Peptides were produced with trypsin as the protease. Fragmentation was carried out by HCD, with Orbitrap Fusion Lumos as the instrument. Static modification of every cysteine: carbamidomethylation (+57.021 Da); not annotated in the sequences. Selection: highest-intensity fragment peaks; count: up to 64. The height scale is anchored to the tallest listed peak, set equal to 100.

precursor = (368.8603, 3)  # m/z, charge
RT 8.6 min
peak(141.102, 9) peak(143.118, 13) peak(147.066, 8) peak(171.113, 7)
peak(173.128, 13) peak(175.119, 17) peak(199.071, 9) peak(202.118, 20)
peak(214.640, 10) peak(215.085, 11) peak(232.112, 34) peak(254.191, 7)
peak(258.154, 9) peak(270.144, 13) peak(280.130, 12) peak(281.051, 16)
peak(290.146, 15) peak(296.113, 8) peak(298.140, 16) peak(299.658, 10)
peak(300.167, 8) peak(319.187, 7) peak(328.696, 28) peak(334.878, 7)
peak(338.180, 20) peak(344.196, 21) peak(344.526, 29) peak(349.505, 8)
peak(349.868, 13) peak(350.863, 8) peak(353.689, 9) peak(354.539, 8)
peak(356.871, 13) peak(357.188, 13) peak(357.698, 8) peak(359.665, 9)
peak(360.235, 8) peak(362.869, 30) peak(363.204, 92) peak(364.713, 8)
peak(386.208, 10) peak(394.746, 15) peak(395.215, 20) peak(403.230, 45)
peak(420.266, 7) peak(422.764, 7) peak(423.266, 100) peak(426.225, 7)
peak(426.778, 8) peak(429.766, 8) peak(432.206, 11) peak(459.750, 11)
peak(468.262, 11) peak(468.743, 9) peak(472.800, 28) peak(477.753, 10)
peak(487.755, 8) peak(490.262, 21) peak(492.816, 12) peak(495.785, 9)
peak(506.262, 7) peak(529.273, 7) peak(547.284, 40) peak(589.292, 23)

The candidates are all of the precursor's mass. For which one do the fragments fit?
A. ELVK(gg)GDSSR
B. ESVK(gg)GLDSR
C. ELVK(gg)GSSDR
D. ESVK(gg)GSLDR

Candidate D: ESVK(gg)GSLDR. Count of matched b and y ions: 1 for A, 4 for B, 2 for C and 7 for D.

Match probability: 99%
Matched peaks: 175.119 [y1 +R]; 290.146 [y2 +D]; 403.230 [y3 +L]; 202.118 [y3^2+]; 490.262 [y4 +S]; 547.284 [y5 +G]; 395.215 [y6^2+ +K(gg)]; 386.208 [y3-NH3]; 529.273 [y5-H2O]; 199.071 [b2-H2O]; 298.140 [b3-H2O]